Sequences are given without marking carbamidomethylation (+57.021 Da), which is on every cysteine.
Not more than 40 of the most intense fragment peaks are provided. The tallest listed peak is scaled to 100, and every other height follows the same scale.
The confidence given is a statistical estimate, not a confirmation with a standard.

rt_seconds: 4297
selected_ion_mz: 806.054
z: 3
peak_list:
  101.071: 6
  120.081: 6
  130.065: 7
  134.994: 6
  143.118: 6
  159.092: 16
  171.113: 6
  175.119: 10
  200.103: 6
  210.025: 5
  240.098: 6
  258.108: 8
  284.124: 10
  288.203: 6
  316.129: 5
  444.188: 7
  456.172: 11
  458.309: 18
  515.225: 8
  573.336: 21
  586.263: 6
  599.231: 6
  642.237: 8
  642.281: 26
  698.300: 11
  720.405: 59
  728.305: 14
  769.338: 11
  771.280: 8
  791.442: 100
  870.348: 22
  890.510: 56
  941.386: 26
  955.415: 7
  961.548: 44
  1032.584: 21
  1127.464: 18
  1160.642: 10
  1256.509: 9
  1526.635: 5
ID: GDPGEGEEVAWEQAAVAFDAVLR [very high]
Elemental formula: C106H158N28O37; Intensity explained: 86%; Bonds covered: 16 of 22; From protein: Jerky protein homolog (JRK, O75564); Position in protein: 477-499; Species: Homo sapiens; Observed mass: 2415.140 Da; Order not fixed by the main ion series: G1-E5, G6-E7, A20-V21
Peak annotations: Imm-Q = 101.071, Imm-F = 120.081, int. VA-CO = 143.118, Imm-W = 159.092, int. VA = 171.113, y1 = 175.119, int. QA = 200.103, int. EQ-H2O = 240.098, int. EQ = 258.108, int. PGE = 284.124, y2 = 288.203, int. WE = 316.129, int. WEQ = 444.188, b5 = 456.172, y4 = 458.309, int. AWEQ = 515.225, y5 = 573.336, int. PGEGEE = 599.231, b7 = 642.237, y6 = 720.405, b8 = 771.280, y7 = 791.442, b9 = 870.348, y8 = 890.510, b10 = 941.386, y9 = 961.548, y10 = 1032.584, b11 = 1127.464, y11 = 1160.642, b12 = 1256.509, b15 = 1526.635

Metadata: The biological source of the sample is Homo sapiens. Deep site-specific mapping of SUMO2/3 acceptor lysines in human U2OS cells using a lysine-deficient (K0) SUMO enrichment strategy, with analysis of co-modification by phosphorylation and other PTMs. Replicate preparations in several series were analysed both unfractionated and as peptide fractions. Conditions of this sample: strain: U2OS; material: cells; method: Q Exactive HF; fraction: F3. The digestion used trypsin. Tandem mass spectra were obtained by HCD.